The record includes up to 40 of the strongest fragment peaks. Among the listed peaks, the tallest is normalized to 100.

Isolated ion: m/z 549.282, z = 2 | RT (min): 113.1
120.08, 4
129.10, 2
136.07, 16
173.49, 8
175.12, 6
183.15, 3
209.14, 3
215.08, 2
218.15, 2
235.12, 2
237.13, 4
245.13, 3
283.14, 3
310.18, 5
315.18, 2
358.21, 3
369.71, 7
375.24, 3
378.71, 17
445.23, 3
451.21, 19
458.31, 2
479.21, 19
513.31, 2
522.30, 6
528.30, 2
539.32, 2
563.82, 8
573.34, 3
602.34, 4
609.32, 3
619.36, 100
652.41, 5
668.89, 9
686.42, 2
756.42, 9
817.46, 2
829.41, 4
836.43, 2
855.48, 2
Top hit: C(+39.99)VVHPFLSR
Chance of being right: 75%
Measured neutral mass: 1096.549 Da
Annotated peaks:
120.08 → F immonium
175.12 → y1
209.14 → internal-VH-CO
215.08 → a2
235.12 → internal-HP
237.13 → internal-VH
245.13 → y2-NH3
310.18 → y5^2+
358.21 → y3-NH3
369.71 → y6-H2O^2+
375.24 → y3
378.71 → y6^2+
451.21 → a4
479.21 → b4
522.30 → y4
619.36 → y5
756.42 → y6
855.48 → y7

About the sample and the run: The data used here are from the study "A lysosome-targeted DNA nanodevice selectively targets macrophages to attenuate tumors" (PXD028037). The sample was obtained from Mus musculus. The proteins were cleaved with trypsin. Fragmentation: HCD; instrument: Orbitrap Fusion Lumos.